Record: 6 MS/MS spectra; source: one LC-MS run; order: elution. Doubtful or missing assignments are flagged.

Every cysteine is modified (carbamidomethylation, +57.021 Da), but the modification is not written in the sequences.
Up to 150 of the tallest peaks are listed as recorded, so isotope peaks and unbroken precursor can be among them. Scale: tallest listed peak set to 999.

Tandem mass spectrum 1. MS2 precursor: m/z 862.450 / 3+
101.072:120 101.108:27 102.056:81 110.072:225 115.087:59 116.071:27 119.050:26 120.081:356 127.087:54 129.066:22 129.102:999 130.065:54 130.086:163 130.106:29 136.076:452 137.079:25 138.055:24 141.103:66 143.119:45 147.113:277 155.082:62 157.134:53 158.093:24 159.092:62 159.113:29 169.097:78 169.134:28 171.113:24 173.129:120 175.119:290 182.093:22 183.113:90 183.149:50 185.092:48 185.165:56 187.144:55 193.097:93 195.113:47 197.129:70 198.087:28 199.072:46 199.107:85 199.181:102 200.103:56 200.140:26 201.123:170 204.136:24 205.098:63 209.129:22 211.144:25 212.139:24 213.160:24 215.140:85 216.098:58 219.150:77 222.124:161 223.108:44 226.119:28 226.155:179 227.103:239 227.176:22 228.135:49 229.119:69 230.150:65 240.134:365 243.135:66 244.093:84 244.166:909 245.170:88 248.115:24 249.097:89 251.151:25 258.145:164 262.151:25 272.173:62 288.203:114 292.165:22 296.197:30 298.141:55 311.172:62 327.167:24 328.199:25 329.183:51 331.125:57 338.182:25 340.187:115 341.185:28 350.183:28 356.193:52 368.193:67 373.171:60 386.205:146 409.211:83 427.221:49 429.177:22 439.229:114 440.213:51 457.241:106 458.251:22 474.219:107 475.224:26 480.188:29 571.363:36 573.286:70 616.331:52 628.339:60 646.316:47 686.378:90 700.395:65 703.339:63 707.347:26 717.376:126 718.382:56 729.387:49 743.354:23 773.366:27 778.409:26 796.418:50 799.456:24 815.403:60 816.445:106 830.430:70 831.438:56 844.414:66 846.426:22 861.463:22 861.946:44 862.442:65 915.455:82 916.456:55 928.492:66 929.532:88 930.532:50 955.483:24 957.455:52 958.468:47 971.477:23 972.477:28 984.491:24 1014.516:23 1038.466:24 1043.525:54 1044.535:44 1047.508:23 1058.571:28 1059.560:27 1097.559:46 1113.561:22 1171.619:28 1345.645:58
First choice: EKQAPELSLSSQDLELVTKEDPK isolated at M+1 (90%)
Intensity explained: 43%
Interpreted peaks:
101.072 → Imm-Q
101.108 → Imm-K
102.056 → a1
129.102 → y1-18
130.086 → y1-17
130.106 → y1-18 isotope
147.113 → y1
185.092 → b3-17^2+
226.155 → y2-18
230.150 → a2
240.134 → b2-18
244.166 → y2
245.170 → y2 isotope
258.145 → b2
298.141 → int. APE
328.199 → int. KQA
331.125 → int. SQD
340.187 → int. PEL
341.185 → y3-18
350.183 → y6-18^2+
368.193 → b3-18
373.171 → int. KED
386.205 → b3
427.221 → int. PELS
439.229 → b4-18
440.213 → b4-17
457.241 → b4
474.219 → int. TKED
475.224 → int. TKED isotope
616.331 → y5
707.347 → b13^2+
717.376 → y6
718.382 → y6 isotope
778.409 → b7-18
796.418 → b7
816.445 → y7
929.532 → y8
930.532 → y8 isotope
1058.571 → y9

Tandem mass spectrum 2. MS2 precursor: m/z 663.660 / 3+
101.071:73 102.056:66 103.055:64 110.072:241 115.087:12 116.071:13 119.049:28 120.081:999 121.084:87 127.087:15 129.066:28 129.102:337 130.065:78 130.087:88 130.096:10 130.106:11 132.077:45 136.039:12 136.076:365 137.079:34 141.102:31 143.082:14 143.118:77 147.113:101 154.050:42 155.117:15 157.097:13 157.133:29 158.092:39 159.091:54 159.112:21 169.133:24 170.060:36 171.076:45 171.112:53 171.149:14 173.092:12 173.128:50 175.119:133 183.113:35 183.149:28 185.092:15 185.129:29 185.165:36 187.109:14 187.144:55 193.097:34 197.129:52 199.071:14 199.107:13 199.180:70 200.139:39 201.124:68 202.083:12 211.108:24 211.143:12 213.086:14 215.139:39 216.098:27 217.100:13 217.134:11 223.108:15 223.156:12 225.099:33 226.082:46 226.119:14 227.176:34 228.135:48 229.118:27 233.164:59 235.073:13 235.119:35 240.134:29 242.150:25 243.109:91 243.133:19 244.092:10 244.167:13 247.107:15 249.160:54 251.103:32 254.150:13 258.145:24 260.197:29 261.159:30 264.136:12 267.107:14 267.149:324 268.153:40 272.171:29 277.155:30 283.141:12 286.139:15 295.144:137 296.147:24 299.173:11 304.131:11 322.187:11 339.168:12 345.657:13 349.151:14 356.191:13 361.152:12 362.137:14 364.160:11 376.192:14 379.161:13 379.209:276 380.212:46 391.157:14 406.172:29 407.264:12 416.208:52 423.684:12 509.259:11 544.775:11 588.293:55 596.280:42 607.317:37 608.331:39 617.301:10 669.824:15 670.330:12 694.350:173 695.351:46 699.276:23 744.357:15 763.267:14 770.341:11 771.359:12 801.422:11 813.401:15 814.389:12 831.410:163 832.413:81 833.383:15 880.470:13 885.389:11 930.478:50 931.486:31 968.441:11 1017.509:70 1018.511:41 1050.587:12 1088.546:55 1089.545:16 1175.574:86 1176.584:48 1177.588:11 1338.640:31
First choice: FFLNQYSASVHSLDGFR isolated at M+1 (85%); else something else (15%)
Intensity explained: 63%
Interpreted peaks:
101.071 → Imm-Q
110.072 → Imm-H
120.081 → Imm-F
121.084 → Imm-F isotope
136.076 → Imm-Y
137.079 → Imm-Y isotope
158.092 → y1-17
159.112 → int. SV-28
173.128 → int. SL-28
175.119 → y1
183.113 → int. SL-18
187.109 → int. SV
200.139 → int. LN-28
201.124 → int. SL
223.108 → int. YS-28
225.099 → int. HS
228.135 → int. LN
229.118 → int. LD
233.164 → int. FL-28
240.134 → int. ASV-18
243.109 → int. NQ
251.103 → int. YS
258.145 → int. ASV
261.159 → int. FL
267.149 → a2
268.153 → a2 isotope
286.139 → int. LDG
295.144 → b2
296.147 → b2 isotope
322.187 → y2
339.168 → y6-17^2+
356.191 → int. LNQ
361.152 → int. QYS-18
379.161 → int. QYS
379.209 → y3
380.212 → y3 isotope
406.172 → int. NQY
416.208 → y7^2+
509.259 → y9^2+
544.775 → y10^2+
588.293 → y11^2+
607.317 → y5
669.824 → y12^2+
670.330 → y12^2+ isotope
694.350 → y6
695.351 → y6 isotope
814.389 → y7-17
831.410 → y7
832.413 → y7 isotope
930.478 → y8
931.486 → y8 isotope
1017.509 → y9
1018.511 → y9 isotope
1088.546 → y10
1089.545 → y10 isotope
1175.574 → y11
1176.584 → y11 isotope
1177.588 → y11 2nd isotope
1338.640 → y12

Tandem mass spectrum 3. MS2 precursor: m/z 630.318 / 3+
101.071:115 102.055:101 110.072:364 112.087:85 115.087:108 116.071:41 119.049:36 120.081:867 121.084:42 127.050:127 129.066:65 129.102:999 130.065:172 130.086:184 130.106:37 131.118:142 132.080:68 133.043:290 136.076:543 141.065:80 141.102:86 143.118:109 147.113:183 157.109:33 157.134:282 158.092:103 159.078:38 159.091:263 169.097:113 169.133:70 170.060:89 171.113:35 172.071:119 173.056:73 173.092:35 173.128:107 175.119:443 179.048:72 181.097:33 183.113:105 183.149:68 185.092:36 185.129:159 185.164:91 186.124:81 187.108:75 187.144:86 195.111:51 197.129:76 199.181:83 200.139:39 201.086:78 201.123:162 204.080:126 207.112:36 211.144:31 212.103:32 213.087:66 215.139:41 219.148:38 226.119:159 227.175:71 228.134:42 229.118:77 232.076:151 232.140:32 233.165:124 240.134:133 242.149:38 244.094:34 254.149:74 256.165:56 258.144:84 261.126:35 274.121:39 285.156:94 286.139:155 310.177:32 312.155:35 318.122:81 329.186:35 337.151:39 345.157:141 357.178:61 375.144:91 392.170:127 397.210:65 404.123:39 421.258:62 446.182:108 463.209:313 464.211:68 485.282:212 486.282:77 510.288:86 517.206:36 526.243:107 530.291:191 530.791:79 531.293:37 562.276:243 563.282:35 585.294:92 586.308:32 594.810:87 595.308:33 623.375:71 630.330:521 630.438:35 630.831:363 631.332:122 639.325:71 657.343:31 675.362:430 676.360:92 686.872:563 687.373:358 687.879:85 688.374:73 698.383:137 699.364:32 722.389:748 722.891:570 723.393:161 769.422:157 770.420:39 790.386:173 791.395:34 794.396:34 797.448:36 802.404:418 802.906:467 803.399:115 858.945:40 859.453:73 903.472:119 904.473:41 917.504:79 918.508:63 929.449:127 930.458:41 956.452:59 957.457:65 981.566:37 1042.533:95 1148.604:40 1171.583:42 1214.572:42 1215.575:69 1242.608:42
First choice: GDLCALAERLDIVAGCR (99%)
Intensity explained: 39%
Interpreted peaks:
102.055 → Imm-E
112.087 → Imm-R-17
133.043 → Imm-C(cam)
157.109 → y1-18
158.092 → y1-17
173.056 → b2
175.119 → y1
228.134 → int. VAG
256.165 → int. ALA
258.144 → a3
286.139 → b3
318.122 → y2-17
345.157 → int. LCA
375.144 → y3-17
392.170 → y3
446.182 → y4-17
463.209 → y4
464.211 → y4 isotope
517.206 → b5
530.291 → y9^2+
530.791 → y9^2+ isotope
531.293 → y9^2+ 2nd isotope
562.276 → y5
563.282 → y5 isotope
594.810 → y10^2+
595.308 → y10^2+ isotope
675.362 → y6
676.360 → y6 isotope
686.872 → y12^2+
687.373 → y12^2+ isotope
687.879 → y12^2+ 2nd isotope
722.389 → y13^2+
722.891 → y13^2+ isotope
723.393 → y13^2+ 2nd isotope
790.386 → y7
791.395 → y7 isotope
802.404 → y14^2+
802.906 → y14^2+ isotope
858.945 → y15^2+
859.453 → y15^2+ isotope
903.472 → y8
904.473 → y8 isotope
1171.583 → y10-17
1214.572 → b11

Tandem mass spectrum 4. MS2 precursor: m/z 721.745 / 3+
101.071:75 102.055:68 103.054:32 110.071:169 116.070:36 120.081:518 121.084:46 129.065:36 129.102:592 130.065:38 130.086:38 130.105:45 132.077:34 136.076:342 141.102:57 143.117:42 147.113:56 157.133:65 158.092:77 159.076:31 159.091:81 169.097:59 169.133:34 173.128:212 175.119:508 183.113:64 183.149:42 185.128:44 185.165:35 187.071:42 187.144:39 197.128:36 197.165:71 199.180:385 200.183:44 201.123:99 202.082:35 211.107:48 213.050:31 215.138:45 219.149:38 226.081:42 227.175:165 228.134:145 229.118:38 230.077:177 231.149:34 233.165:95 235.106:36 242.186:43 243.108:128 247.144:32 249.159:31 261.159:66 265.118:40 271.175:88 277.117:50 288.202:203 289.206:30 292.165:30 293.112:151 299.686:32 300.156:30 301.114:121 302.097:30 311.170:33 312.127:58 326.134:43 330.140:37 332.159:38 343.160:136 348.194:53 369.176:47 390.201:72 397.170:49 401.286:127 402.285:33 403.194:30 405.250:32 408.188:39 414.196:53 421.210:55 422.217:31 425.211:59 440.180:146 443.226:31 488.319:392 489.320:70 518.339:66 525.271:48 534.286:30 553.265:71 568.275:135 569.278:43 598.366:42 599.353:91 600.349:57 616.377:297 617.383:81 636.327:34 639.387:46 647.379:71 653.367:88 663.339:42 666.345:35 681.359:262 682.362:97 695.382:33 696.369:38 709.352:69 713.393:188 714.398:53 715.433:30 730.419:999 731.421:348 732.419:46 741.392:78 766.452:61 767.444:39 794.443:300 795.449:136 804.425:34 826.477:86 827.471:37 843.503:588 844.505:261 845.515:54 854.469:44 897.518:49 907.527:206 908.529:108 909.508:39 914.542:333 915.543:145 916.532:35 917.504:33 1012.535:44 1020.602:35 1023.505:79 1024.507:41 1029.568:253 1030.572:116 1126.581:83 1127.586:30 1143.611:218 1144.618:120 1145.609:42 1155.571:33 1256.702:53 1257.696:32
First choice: IIKYEFILNDALNQSIIR (99%)
Intensity explained: 74%
Interpreted peaks:
101.071 → Imm-Q
102.055 → Imm-E
120.081 → Imm-F
121.084 → Imm-F isotope
136.076 → Imm-Y
157.133 → int. AL-28
158.092 → y1-17
159.076 → int. DA-28
169.133 → b3-18^2+
173.128 → int. SI-28
175.119 → y1
183.113 → int. SI-18
185.128 → int. AL
187.071 → int. DA
199.180 → a2
200.183 → a2 isotope
201.123 → int. SI
202.082 → int. ND-28
227.175 → b2
228.134 → int. LN
230.077 → int. ND
233.165 → int. FI-28
242.186 → int. IK
243.108 → int. NQ
261.159 → int. FI
265.118 → int. YE-28
271.175 → y2-17
277.117 → int. EF
288.202 → y2
289.206 → y2 isotope
292.165 → int. KY
293.112 → int. YE
299.686 → y5-18^2+
300.156 → int. DAL
301.114 → int. NDA
312.127 → int. NQS-18
330.140 → int. NQS
343.160 → int. LND
390.201 → int. EFI
401.286 → y3
403.194 → int. KYE-18
405.250 → int. IKY
414.196 → int. LNDA
421.210 → int. KYE
422.217 → int. KYE isotope
440.180 → int. YEF
443.226 → int. LNQS
488.319 → y4
489.320 → y4 isotope
553.265 → int. YEFI
568.275 → int. KYEF
569.278 → int. KYEF isotope
598.366 → y5-18
599.353 → y5-17
616.377 → y5
617.383 → y5 isotope
647.379 → b5
713.393 → y6-17
714.398 → y6-17 isotope
730.419 → y6
731.421 → y6 isotope
732.419 → y6 2nd isotope
766.452 → a6
794.443 → b6
795.449 → b6 isotope
826.477 → y7-17
843.503 → y7
844.505 → y7 isotope
845.515 → y7 2nd isotope
897.518 → y8-17
907.527 → b7
908.529 → b7 isotope
914.542 → y8
915.543 → y8 isotope
1012.535 → y9-17
1029.568 → y9
1030.572 → y9 isotope
1126.581 → y10-17
1127.586 → y10-17 isotope
1143.611 → y10
1144.618 → y10 isotope
1256.702 → y11
1257.696 → y11 isotope

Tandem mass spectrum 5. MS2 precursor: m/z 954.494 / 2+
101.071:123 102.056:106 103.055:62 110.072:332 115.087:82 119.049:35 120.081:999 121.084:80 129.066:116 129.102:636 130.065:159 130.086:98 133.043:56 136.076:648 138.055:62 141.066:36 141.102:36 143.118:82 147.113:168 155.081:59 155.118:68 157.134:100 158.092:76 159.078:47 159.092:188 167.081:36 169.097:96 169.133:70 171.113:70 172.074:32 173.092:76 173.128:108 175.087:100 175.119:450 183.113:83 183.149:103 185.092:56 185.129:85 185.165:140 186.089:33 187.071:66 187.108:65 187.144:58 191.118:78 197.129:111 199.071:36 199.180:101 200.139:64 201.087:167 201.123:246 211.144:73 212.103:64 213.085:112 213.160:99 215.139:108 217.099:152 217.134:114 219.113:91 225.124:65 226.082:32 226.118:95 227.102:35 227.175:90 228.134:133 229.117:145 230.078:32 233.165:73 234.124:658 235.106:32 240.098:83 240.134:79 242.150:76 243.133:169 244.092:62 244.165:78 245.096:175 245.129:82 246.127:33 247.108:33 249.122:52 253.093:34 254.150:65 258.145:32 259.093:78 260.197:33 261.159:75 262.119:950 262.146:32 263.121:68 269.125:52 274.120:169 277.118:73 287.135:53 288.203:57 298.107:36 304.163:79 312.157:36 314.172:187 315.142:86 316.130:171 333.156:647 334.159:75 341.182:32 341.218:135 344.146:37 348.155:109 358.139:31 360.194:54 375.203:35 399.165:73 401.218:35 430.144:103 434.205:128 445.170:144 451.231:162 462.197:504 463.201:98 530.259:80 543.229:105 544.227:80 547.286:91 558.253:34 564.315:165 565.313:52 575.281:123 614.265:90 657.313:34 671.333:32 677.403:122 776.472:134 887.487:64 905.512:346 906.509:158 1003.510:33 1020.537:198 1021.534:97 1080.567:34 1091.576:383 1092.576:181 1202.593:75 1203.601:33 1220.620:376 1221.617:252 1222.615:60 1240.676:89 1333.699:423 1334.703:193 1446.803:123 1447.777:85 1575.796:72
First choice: NFAEIIEADEVLLFER (75%); else NFAQ(deam)IIEADEVLLFER (10%)
More than one peptide fits the precursor and some of the fragments.
Interpreted peaks (first sequence):
102.056 → Imm-E
120.081 → Imm-F
121.084 → Imm-F isotope
158.092 → y1-17
159.078 → int. AD-28
173.092 → int. AE-28
175.119 → y1
185.165 → int. VL-28
187.071 → int. AD
191.118 → int. FA-28
199.180 → int. II-28
201.087 → int. AE
201.123 → int. EV-28
213.160 → int. VL
215.139 → int. EI-28
219.113 → int. FA
225.124 → int. EI-18
227.175 → int. II
229.117 → int. EV
233.165 → int. LF-28
234.124 → a2
243.133 → int. EI
245.096 → b2-17
249.122 → int. FE-28
261.159 → int. LF
262.119 → b2
263.121 → b2 isotope
277.118 → int. FE
287.135 → y2-17
304.163 → y2
314.172 → int. AEI
315.142 → b3-18
316.130 → b3-17
333.156 → b3
334.159 → b3 isotope
344.146 → int. DEV
348.155 → int. FAE
434.205 → y3-17
445.170 → b4-17
451.231 → y3
462.197 → b4
463.201 → b4 isotope
547.286 → y4-17
558.253 → b5-17
564.315 → y4
575.281 → b5
671.333 → b6-17
677.403 → y5
776.472 → y6
905.512 → y7
906.509 → y7 isotope
1003.510 → y8-17
1020.537 → y8
1021.534 → y8 isotope
1091.576 → y9
1092.576 → y9 isotope
1202.593 → y10-18
1203.601 → y10-18 isotope
1220.620 → y10
1221.617 → y10 isotope
1222.615 → y10 2nd isotope
1333.699 → y11
1334.703 → y11 isotope
1446.803 → y12

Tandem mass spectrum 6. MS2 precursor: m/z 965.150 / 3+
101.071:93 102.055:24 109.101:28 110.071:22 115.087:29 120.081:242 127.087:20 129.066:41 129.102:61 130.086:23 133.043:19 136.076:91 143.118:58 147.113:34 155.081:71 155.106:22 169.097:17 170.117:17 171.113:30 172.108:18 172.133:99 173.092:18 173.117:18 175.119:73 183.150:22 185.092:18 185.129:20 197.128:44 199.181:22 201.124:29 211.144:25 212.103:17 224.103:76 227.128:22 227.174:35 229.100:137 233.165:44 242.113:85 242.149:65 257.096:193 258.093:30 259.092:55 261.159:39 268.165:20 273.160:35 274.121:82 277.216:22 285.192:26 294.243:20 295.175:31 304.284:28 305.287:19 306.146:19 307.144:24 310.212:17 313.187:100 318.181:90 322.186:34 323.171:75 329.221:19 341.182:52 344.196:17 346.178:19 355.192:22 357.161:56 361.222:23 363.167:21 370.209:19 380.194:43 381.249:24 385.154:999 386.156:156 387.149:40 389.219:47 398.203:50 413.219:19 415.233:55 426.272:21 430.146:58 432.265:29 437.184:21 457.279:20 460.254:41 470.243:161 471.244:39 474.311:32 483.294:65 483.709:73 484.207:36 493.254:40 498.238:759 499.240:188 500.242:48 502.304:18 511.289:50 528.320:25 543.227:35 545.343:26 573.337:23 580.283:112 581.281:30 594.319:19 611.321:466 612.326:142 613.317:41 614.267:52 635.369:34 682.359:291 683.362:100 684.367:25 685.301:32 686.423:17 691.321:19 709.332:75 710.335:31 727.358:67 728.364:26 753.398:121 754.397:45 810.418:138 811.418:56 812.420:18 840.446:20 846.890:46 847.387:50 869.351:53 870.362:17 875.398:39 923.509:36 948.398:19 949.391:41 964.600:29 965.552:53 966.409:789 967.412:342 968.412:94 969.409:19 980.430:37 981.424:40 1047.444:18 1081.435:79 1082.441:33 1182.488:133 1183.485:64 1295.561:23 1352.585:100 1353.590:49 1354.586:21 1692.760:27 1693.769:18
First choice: CLQILAAGLFLPGSVGITDPCESGNFR isolated at M+1 (85%); else something else (15%)
Intensity explained: 61%
Interpreted peaks:
101.071 → Imm-Q
102.055 → Imm-E
120.081 → Imm-F
127.087 → int. PG-28
129.066 → int. AG
133.043 → a1
143.118 → int. GL-28
155.081 → int. PG
171.113 → int. GL
175.119 → y1
183.150 → int. LP-28
185.129 → int. LA
199.181 → int. IL-28
211.144 → int. LP
224.103 → int. PGS-18
227.174 → int. IL
233.165 → int. LF-28
242.113 → int. PGS
242.149 → int. LQ
261.159 → int. LF
268.165 → int. LPG
274.121 → b2
313.187 → int. LAAG
318.181 → int. GLF
322.186 → y2
341.182 → int. PGSV
385.154 → b3-17
386.156 → b3-17 isotope
389.219 → int. AGLF
398.203 → int. PGSVG
415.233 → int. FLPG
426.272 → int. QILA
483.709 → y8^2+
484.207 → y8^2+ isotope
493.254 → y4
498.238 → b4-17
499.240 → b4-17 isotope
500.242 → b4-17 2nd isotope
511.289 → int. PGSVGI
580.283 → y5
581.281 → y5 isotope
611.321 → b5-17
612.326 → b5-17 isotope
682.359 → b6-17
683.362 → b6-17 isotope
684.367 → b6-17 2nd isotope
691.321 → y6-18
709.332 → y6
710.335 → y6 isotope
753.398 → b7-17
754.397 → b7-17 isotope
810.418 → b8-17
811.418 → b8-17 isotope
812.420 → b8-17 2nd isotope
846.890 → y16^2+
847.387 → y16^2+ isotope
869.351 → y7
923.509 → b9-17
948.398 → y8-18
949.391 → y8-17
1081.435 → y9
1082.441 → y9 isotope
1182.488 → y10
1183.485 → y10 isotope
1295.561 → y11
1352.585 → y12
1353.590 → y12 isotope
1354.586 → y12 2nd isotope
1692.760 → y16
1693.769 → y16 isotope

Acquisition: This one is from Homo sapiens. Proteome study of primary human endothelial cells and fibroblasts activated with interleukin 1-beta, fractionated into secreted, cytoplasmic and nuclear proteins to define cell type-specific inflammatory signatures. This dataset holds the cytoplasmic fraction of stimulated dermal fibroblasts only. The sample: material: primary fibroblasts; treatment: interleukin 1-beta; extract: cytoplasmic fraction; method: Q Exactive, data-dependent, label-free. The protease here was trypsin. Method used for fragmentation: HCD.